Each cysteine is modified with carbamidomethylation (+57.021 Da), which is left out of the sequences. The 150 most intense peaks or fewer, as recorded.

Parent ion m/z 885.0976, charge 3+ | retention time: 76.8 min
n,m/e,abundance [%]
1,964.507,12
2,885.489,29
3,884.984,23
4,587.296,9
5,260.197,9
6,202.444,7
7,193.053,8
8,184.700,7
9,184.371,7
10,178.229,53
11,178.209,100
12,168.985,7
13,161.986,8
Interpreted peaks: 587.296 y5, 964.507 b7
Interpretation: TK[GG]FICVTPTTCSNTIDLPMSPR 60%

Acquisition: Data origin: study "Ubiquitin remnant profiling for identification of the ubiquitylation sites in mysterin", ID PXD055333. The biological source of the sample is Homo sapiens. Recorded for this sample: strain: HEK293T; material: cells; genotype: mysterin RING finger and ATPase mutant (H4014N/K2426A/K2775A) overexpression; extract: K-ε-GG ubiquitin remnant peptide enrichment. Protease used: trypsin. These are HCD spectra acquired on Orbitrap Fusion Lumos.